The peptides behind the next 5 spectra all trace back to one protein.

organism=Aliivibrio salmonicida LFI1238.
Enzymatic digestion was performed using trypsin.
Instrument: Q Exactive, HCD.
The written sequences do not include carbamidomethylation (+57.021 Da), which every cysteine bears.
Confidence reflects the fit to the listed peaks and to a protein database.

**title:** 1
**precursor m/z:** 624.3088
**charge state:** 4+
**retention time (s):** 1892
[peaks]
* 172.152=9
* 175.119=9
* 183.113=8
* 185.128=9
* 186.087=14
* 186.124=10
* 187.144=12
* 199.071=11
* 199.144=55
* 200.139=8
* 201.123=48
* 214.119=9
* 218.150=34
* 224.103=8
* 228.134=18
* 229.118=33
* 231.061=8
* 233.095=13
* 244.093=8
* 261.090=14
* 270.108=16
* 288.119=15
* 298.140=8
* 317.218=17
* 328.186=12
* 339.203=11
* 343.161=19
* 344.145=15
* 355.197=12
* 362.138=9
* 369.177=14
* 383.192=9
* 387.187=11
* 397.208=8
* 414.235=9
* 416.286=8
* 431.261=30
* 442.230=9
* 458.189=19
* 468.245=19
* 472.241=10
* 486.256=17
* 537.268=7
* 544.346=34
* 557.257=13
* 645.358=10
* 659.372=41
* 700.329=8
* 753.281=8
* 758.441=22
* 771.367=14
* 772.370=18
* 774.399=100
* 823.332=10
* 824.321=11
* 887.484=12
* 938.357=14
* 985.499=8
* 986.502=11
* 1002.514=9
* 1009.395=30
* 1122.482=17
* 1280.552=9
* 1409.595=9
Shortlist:
1) VVESAIANAEHNEGADIDDLNVAK	99%
Annotation: 185.128 (int. AI), 186.087 (int. AN), 186.124 (int. NV-CO), 199.144 (b2), 200.139 (y2-H2O), 201.123 (y2-NH3), 214.119 (int. NV), 218.150 (y2), 228.134 (int. LN), 229.118 (int. VE), 231.061 (int. DD), 244.093 (int. NE), 270.108 (int. ESA-H2O), 288.119 (int. ESA), 317.218 (y3), 328.186 (b3), 343.161 (int. DLN), 344.145 (int. DID), 387.187 (int. VESA), 397.208 (b4-H2O), 414.235 (y4-NH3), 431.261 (y4), 442.230 (int. DLNV), 458.189 (int. DDLN), 468.245 (b5-H2O), 486.256 (b5), 544.346 (y5), 659.372 (y6), 774.399 (y7), 887.484 (y8), 1002.514 (y9)
Probable second peptide in the scan: METIAYGDFAK [z=2] - 261.090 (b2), 362.138 (b3), 537.268 (y5), 700.329 (y6), 771.367 (y7), 985.499 (y9)

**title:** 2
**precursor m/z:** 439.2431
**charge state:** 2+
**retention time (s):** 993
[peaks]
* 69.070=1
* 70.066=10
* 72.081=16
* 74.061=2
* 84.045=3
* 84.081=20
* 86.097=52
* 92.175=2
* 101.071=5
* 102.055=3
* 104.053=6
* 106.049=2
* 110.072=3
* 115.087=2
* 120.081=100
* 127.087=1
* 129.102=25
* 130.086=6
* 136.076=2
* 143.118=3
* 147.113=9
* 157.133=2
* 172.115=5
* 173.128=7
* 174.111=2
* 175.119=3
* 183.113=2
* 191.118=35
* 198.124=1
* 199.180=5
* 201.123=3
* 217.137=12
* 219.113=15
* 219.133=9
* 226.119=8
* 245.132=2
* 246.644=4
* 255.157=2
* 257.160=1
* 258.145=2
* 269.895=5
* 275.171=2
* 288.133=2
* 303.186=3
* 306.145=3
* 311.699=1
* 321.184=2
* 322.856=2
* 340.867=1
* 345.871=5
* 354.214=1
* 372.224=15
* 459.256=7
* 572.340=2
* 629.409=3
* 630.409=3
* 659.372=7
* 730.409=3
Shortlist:
1) FASISPQK	99%
Annotation: 70.066 (P immonium), 84.045 (Q-NH3 immonium), 84.081 (K-NH3 immonium), 86.097 (L/I immonium), 101.071 (Q immonium), 120.081 (F immonium), 129.102 (y1-H2O), 130.086 (y1-NH3), 147.113 (y1), 173.128 (int. SI-CO), 183.113 (int. SI-H2O), 191.118 (a2), 198.124 (int. PQ-CO), 201.123 (int. SI), 219.113 (b2), 226.119 (int. PQ), 257.160 (y2-H2O), 258.145 (y2-NH3), 275.171 (y2), 288.133 (b3-H2O), 306.145 (b3), 321.184 (y6-H2O 2+), 354.214 (y3-H2O), 372.224 (y3), 459.256 (y4), 572.340 (y5), 659.372 (y6), 730.409 (y7)

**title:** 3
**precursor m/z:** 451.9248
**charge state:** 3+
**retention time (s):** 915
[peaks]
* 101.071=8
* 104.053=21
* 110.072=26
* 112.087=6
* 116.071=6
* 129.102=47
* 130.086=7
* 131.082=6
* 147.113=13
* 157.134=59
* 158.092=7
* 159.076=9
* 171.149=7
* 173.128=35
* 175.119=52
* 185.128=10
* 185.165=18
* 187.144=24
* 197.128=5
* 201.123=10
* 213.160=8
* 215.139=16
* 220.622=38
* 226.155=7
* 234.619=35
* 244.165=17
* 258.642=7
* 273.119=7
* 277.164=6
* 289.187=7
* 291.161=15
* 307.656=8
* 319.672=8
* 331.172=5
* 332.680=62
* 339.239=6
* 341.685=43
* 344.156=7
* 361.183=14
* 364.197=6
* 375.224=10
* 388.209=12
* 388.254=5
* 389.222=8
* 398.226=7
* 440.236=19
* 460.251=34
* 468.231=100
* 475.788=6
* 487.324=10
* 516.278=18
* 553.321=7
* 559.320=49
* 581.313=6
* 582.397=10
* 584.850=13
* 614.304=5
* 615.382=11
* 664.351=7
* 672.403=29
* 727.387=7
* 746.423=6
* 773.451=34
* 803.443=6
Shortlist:
1) RSSHITIVVADR	99%
Annotation: 110.072 (H immonium), 112.087 (R-NH3 immonium), 158.092 (y1-NH3), 175.119 (y1), 185.165 (int. IV-CO), 187.144 (int. IT-CO), 197.128 (int. IT-H2O), 213.160 (int. IV), 215.139 (int. IT), 234.619 (b4 2+), 273.119 (y2-NH3), 291.161 (b5 2+), 331.172 (b3), 332.680 (b6-H2O 2+), 341.685 (b6 2+), 344.156 (y3-NH3), 361.183 (y3), 389.222 (b7-H2O 2+), 398.226 (b7 2+), 440.236 (a4), 460.251 (y4), 468.231 (b4), 553.321 (a5), 559.320 (y5), 581.313 (b5), 664.351 (b6-H2O), 672.403 (y6), 773.451 (y7)

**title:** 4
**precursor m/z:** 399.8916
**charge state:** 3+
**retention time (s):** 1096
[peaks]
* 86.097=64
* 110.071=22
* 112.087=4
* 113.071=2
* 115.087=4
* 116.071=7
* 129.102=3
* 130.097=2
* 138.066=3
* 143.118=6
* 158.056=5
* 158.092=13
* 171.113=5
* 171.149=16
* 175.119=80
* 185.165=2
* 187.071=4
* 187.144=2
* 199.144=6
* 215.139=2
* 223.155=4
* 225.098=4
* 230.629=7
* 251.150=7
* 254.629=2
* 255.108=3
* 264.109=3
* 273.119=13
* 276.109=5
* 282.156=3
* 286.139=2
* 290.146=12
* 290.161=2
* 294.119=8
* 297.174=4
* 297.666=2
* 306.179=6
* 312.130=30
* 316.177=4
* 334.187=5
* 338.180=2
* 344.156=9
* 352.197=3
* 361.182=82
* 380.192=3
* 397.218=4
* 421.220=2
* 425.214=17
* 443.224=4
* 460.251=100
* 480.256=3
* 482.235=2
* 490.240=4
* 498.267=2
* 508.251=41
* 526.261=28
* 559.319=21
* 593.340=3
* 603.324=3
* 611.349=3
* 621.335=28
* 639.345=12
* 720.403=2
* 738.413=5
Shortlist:
1) SSHITIVVADR	99%
Annotation: 86.097 (L/I immonium), 110.071 (H immonium), 112.087 (R-NH3 immonium), 143.118 (int. VA-CO), 158.092 (y1-NH3), 171.113 (int. VA), 171.149 (int. VV-CO), 175.119 (y1), 187.071 (int. AD), 187.144 (int. IT-CO), 199.144 (int. VV), 215.139 (int. IT), 223.155 (int. HI-CO), 225.098 (int. SH), 230.629 (y4 2+), 251.150 (int. HI), 254.629 (b5-H2O 2+), 273.119 (y2-NH3), 286.139 (int. VAD), 290.146 (y2), 294.119 (b3-H2O), 312.130 (b3), 334.187 (int. HIT-H2O), 338.180 (int. SHI), 344.156 (y3-NH3), 352.197 (int. HIT), 361.182 (y3), 397.218 (a4), 425.214 (b4), 443.224 (y4-NH3), 460.251 (y4), 498.267 (a5), 508.251 (b5-H2O), 526.261 (b5), 559.319 (y5), 611.349 (a6), 621.335 (b6-H2O), 639.345 (b6), 720.403 (b7-H2O), 738.413 (b7)

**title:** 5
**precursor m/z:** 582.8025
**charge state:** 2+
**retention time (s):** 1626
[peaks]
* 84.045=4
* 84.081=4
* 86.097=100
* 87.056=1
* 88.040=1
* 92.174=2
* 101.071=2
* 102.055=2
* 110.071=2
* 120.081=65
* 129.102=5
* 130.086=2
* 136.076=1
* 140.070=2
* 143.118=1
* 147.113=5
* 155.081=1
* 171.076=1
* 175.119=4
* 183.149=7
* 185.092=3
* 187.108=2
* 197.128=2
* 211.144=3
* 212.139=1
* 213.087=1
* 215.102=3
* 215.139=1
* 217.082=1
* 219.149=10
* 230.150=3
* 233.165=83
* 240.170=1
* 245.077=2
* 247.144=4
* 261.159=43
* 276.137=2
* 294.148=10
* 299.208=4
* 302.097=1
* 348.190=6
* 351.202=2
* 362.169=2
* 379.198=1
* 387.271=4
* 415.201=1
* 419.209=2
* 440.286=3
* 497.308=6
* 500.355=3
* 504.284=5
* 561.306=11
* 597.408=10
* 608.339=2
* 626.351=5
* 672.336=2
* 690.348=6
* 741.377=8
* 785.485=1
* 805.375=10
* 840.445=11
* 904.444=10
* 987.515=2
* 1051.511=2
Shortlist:
1) IFVDEGPIM(+15.99)K	99%
Annotation: 84.045 (E-H2O immonium), 84.081 (K-NH3 immonium), 86.097 (L/I immonium), 88.040 (D immonium), 102.055 (E immonium), 120.081 (F immonium), 129.102 (y1-H2O), 130.086 (y1-NH3), 147.113 (y1), 155.081 (int. GP), 183.149 (int. PI-CO), 187.108 (int. VD-CO), 211.144 (int. PI), 215.102 (int. VD), 217.082 (int. DE-CO), 219.149 (int. FV-CO), 230.150 (y2-CH4SO), 233.165 (a2), 245.077 (int. DE), 247.144 (int. FV), 261.159 (b2), 276.137 (y2-H2O), 294.148 (y2), 302.097 (int. DEG), 362.169 (int. FVD), 415.201 (int. GPIM(+15.99)), 440.286 (y4-CH4SO), 497.308 (y5-CH4SO), 504.284 (y4), 561.306 (y5), 626.351 (y6-CH4SO), 672.336 (y6-H2O), 690.348 (y6), 741.377 (y7-CH4SO), 805.375 (y7), 840.445 (y8-CH4SO), 904.444 (y8), 987.515 (y9-CH4SO), 1051.511 (y9)

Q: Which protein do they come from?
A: Large ribosomal subunit protein uL22 (rplV, B6EPT0).

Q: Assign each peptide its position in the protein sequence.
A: FASISPQK (9-16), VVESAIANAEHNEGADIDDLNVAK (50-73), IFVDEGPIMK (74-83), RSSHITIVVADR (99-110), SSHITIVVADR (100-110).

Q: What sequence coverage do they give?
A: The protein has 110 residues and they cover 54 of them (49%).